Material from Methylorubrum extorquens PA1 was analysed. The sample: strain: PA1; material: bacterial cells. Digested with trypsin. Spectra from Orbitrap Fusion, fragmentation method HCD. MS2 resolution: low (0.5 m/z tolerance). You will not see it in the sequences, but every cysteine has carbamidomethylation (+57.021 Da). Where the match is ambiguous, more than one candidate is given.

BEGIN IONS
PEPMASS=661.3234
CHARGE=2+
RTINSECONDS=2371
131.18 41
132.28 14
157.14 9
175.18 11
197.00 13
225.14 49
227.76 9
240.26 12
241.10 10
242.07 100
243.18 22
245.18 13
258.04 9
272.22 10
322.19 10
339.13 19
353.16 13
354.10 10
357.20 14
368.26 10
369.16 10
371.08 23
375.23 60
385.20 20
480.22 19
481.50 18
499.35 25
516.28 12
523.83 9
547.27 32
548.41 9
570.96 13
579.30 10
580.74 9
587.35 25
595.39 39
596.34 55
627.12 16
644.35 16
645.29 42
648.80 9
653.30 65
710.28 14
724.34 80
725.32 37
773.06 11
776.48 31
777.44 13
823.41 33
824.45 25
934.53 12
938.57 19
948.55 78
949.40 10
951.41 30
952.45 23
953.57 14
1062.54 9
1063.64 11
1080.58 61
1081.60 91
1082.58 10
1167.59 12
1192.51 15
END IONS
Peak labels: y1-H2O at 157.14; y1 at 175.18; b2-NH3 at 225.14; b2 at 242.07; y2 at 322.19; b3-H2O at 353.16; b3 at 371.08; y3-H2O at 375.23; y4 at 480.22; b4 at 499.35; y5 at 595.39; precursor-NH3 2+ at 653.30; b6-NH3 at 710.28; y6 at 724.34; y6 isotope at 725.32; y7 at 823.41; y8-NH3 at 934.53; y8 at 951.41; y8 isotope at 952.45; y9-H2O at 1062.54; y9 at 1080.58
Proposed peptides: {"LQEQVEDSAFR": 0.99}
Mods: none; Molecular formula: C56H88N16O21; Calculated monoisotopic mass: 1320.6310 Da; Matched intensity: 46%; Bonds covered: 8 of 10; Source protein: Protein SlyX homolog (slyX, A0AAX3W9Y8); Measured neutral mass: 1320.632 Da